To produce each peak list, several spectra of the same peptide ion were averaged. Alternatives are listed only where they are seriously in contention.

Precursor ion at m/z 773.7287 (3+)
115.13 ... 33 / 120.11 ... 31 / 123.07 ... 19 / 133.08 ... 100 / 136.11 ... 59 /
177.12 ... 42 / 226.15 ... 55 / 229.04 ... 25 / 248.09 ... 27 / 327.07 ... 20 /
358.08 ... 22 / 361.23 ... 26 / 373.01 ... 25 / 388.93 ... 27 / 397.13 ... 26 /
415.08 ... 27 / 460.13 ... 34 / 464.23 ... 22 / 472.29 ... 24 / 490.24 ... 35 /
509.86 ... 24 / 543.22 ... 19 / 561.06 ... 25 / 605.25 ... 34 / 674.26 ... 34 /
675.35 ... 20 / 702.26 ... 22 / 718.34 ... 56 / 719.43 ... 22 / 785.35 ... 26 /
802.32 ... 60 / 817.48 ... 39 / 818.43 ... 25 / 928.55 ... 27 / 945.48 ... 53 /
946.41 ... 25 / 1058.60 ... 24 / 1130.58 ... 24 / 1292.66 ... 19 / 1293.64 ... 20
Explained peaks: 136.11 (Imm-Y), 248.09 (y2), 361.23 (y3), 415.08 (b4-NH3), 472.29 (y4-H2O), 490.24 (y4), 543.22 (b5-H2O), 561.06 (b5), 605.25 (y5), 674.26 (b6), 675.35 (b6 M+1), 718.34 (y6), 719.43 (y6 M+1), 785.35 (b7-NH3), 802.32 (b7), 817.48 (y7), 818.43 (y7 M+1), 928.55 (y8-NH3), 945.48 (y8), 946.41 (y8 M+1), 1058.60 (y9), 1292.66 (y11)
Best candidate: TSNEEIQPQYAIQVLDELTK, 99%
Modified residues: none
Calculated monoisotopic mass: 2318.1642 Da
Explained intensity: 55%
Bonds covered: 12 of 19
Source protein: Acetolactate synthase 1, chloroplastic (ALS1, Q41768)
Position in protein: 425-444
Organism: Zea mays
Order not shown by the fragments: T1-E5, P8-Q9, Y10-A11, T19-K20

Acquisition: Sample from Zea mays. The peptide ions were fragmented by HCD. Fragment tolerance: 0.5 m/z.